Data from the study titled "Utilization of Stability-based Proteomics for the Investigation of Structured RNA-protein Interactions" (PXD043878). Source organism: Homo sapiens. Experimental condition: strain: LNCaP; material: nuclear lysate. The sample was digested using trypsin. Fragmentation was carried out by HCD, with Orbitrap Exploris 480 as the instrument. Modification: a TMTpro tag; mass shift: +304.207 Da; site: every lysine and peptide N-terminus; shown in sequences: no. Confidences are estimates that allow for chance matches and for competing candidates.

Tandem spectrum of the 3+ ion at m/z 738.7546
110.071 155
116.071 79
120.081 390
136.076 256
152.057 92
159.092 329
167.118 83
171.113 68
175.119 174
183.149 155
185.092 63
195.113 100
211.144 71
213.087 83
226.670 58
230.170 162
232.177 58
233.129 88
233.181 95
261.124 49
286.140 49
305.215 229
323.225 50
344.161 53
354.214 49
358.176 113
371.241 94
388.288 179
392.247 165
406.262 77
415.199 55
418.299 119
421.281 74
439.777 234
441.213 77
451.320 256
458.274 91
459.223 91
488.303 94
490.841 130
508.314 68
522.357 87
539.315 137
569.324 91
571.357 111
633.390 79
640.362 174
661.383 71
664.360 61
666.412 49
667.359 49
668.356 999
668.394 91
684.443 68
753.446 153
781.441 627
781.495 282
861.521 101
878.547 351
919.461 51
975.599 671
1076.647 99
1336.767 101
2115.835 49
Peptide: SFELPPYTPPPILSPVR
Chance of being right: 0.99
Formula: C100[13C]7H165N21[15N]2O27; Calculated monoisotopic mass: 2213.2421 Da; Precursor error: -0.1 ppm; Share of listed intensity explained: 70%; Protein's organism: Homo sapiens; Observed mass: 2213.242 Da; Residues whose order the peaks leave open: P6-Y7, P15-V16
Matched peaks: F immonium (120.081); Y immonium (136.076); int. PP-CO (167.118); y1 (175.119); int. LP-CO (183.149); int. SP (185.092); int. PP (195.113); int. LP (211.144); int. PY-CO (233.129); int. PY (261.124); intact tag (305.215); y3-NH3 (354.214); int. PPY (358.176); y3 (371.241); b1 (392.247); int. PPIL (421.281); y8++ (439.777); y4 (458.274); int. PPYT (459.223); y9++ (488.303); int. PPILS (508.314); b2 (539.315); y5 (571.357); a3 (640.362); b3 (668.356); y6 (684.443); a4 (753.446); b4 (781.441); y7 (781.495); y8-NH3 (861.521); y8 (878.547); y9 (975.599); y10 (1076.647); y12 (1336.767)